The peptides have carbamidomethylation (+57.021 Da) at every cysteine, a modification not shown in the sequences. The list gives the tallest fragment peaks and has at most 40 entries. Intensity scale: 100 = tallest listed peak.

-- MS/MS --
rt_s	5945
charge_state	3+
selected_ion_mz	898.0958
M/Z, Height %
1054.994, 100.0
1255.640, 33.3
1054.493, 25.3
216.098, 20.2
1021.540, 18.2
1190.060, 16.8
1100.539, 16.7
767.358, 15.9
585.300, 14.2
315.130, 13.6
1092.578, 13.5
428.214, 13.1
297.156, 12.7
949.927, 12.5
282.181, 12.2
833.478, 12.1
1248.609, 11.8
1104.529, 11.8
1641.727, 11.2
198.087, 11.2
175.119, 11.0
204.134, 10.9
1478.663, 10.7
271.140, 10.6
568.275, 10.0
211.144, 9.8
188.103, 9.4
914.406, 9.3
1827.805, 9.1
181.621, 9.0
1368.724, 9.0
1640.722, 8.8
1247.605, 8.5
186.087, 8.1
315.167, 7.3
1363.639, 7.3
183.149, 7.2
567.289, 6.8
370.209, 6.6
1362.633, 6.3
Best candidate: NTVGNVPLAWYDDFPHVGYDLDGK - 0.90
Mods: none; Molecular formula: C124H174N30O38; Monoisotopic mass: 2691.2605 Da; Matched intensity: 43%; Backbone bonds with an ion: 9 of 23; Protein: Ribosome biogenesis protein BOP1 (Bop1, G3HWM5); Residues: 120-143; Protein's organism: Cricetulus griseus; Neutral mass: 2691.266 Da; Order not shown by the fragments: N1-T2, G4-V6, P7-W10, Y11-D12, P15-V17, G18-D22, G23-K24
Annotation: 204.13 -> y2 +GK, 767.36 -> y7, 1100.54 -> y10 +PHV, 1247.61 -> y11 +F, 1362.63 -> y12 +D, 1640.72 -> y14 +YD, 1054.49 -> y18++, 216.10 -> b2 +NT, 315.17 -> b3 +V, 585.30 -> b6 +GNV, 198.09 -> b2-H2O, 297.16 -> b3-H2O, 567.29 -> b6-H2O, 568.28 -> b6-NH3, 188.10 -> a2, 271.14 -> VGN internal, 282.18 -> PLA internal, 370.21 -> VGNV internal, 1248.61 -> y11 13C, 1363.64 -> y12 13C, 1641.73 -> y14 13C

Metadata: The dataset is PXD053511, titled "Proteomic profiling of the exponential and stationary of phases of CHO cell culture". The sample is from Cricetulus griseus. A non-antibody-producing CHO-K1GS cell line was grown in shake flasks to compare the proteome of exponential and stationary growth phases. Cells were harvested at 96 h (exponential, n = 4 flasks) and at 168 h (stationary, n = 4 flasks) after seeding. The sample: strain: CHO-K1GS (non-antibody producing); material: cell pellet; medium: CD FortiCHO with 4 mM L-glutamine; treatment: cycloheximide before harvest; dose: 100 µg/ml for 5 min; time: 96 h (exponential phase). Proteins were cut into peptides with trypsin. Fragmentation was carried out by HCD, with Orbitrap Eclipse as the instrument.